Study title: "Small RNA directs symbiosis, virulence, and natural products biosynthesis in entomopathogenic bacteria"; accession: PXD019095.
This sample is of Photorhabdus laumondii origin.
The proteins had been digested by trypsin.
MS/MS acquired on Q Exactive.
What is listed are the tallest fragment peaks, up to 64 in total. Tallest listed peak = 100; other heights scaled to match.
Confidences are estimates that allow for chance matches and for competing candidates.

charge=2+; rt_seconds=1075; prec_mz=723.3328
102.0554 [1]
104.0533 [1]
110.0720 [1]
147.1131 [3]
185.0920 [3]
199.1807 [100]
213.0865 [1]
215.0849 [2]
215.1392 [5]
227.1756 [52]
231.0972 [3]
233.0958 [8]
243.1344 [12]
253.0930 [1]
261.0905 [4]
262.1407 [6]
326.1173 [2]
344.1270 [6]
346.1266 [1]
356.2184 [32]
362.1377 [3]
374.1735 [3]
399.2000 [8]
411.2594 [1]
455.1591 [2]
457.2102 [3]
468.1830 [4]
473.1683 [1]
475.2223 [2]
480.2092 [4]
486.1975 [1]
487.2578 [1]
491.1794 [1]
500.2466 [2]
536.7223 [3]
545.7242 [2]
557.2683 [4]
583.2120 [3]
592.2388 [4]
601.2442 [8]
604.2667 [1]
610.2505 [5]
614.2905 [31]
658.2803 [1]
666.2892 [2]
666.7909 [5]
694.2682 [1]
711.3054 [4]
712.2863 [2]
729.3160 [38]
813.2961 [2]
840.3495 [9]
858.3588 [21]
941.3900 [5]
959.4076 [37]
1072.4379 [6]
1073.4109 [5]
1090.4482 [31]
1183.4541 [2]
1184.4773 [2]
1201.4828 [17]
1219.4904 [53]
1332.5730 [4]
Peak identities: 147.1131 y1 +K; 262.1407 y2 +D; 399.2000 y3 +H; 500.2466 y4 +T; 557.2683 y5 +G; 614.2905 y6 +G; 729.3160 y7 +N[Deamidated]; 858.3588 y8 +E; 959.4076 y9 +T; 480.2092 y9^2+; 1090.4482 y10 +M; 545.7242 y10^2+; 1219.4904 y11 +E; 610.2505 y11^2+; 1332.5730 y12 +I; 666.7909 y12^2+; 227.1756 b2 +II; 356.2184 b3 +E; 487.2578 b4 +M; 711.3054 y7-18; 712.2863 y7-17; 840.3495 y8-18; 941.3900 y9-18; 1072.4379 y10-18; 536.7223 y10-18^2+; 1201.4828 y11-18; 601.2442 y11-18^2+; 658.2803 y12-17^2+; 199.1807 a2; 213.0865 internal-TE-18; 215.0849 internal-MT-18; 215.1392 internal-IE-28; 231.0972 internal-TE; 233.0958 internal-MT; 243.1344 internal-IE; 253.0930 internal-HD; 261.0905 internal-EM; 344.1270 internal-EMT-18; 346.1266 internal-TEN[Deamidated]; 362.1377 internal-EMT; 374.1735 internal-IEM; 475.2223 internal-IEMT; 491.1794 internal-EMTE; 102.0554 E immonium; 104.0533 M immonium; 110.0720 H immonium
Candidates: {"IIEMTEN[Deamidated]GGTHDK": 0.99}
PTMs: deamidation on N7; Chemical formula: C59H96N16O24S; Monoisotopic mass: 1444.6504 Da; Error: +0.4 ppm; Intensity explained: 93%; Bonds covered: 12 of 12; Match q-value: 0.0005; Organism: Photorhabdus laumondii; Measured neutral mass: 1444.651 Da